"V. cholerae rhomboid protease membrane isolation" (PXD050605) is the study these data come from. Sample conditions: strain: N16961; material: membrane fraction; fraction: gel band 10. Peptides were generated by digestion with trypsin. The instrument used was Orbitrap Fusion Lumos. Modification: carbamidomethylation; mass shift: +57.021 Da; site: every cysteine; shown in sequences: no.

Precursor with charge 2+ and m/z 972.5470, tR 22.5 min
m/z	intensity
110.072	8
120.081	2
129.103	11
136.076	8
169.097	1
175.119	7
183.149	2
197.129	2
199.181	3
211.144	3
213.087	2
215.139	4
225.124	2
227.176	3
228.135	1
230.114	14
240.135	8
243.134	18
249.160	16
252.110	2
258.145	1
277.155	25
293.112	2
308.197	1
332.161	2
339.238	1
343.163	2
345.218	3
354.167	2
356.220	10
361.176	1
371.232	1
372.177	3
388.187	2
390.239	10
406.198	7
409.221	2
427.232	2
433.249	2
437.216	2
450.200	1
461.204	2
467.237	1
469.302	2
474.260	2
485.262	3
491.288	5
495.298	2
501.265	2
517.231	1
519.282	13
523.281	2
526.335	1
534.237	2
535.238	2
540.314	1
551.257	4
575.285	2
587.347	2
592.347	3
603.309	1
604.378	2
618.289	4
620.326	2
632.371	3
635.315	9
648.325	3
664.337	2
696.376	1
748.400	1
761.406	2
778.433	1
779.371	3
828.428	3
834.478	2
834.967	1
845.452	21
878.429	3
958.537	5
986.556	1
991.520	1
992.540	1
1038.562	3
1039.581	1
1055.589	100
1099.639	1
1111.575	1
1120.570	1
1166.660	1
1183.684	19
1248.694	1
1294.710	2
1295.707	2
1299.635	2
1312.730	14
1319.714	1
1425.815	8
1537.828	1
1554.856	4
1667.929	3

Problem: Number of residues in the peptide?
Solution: The peptide has 16 residues.

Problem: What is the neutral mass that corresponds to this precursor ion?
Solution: With 1.00728 as the proton mass, (m/z − 1.00728) × 2 = 1943.079 Da.

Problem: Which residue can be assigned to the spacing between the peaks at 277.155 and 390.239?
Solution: The difference is 113.084, which corresponds to leucine or isoleucine (L/I), residue mass 113.084.

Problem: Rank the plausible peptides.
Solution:
1) YLLELEKPLPLPAYER 99%

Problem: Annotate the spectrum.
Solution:
136.076  Y immonium
169.097  PA internal
175.119  y1
183.149  PL-CO internal
199.181  LL-CO internal
211.144  PL internal
215.139  LE-CO internal
225.124  LE-H2O internal
227.176  LL internal
240.135  EK-H2O internal
243.134  LE internal
249.160  a2
258.145  EK internal
277.155  b2
293.112  YE internal
308.197  PLP internal
332.161  PAY internal
339.238  KPL internal
354.167  ELE-H2O internal
356.220  LLE internal
371.232  LEK internal
372.177  ELE internal
390.239  b3
450.200  y3-NH3
461.204  PAYE internal
469.302  LLEL internal
485.262  LELE internal
491.288  a4
519.282  b4
592.347  y10^2+
618.289  y5-NH3
632.371  b5
635.315  y5
748.400  y6
761.406  b6
828.428  y7-NH3
834.478  y14^2+
845.452  y7
958.537  y8
986.556  b8
1038.562  y9-NH3
1055.589  y9
1099.639  b9
1166.660  y10-NH3
1183.684  y10
1294.710  y11-H2O
1295.707  y11-NH3
1312.730  y11
1425.815  y12
1537.828  y13-NH3
1554.856  y13
1667.929  y14

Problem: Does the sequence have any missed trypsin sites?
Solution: There are none.

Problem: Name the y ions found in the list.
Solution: y1, y5, y6, y7, y8, y9, y10, y11, y12, y13 and y14.

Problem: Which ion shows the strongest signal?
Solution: The peak at m/z 1055.589 is y9: the last 9 residues (PLPLPAYER), charge 1+.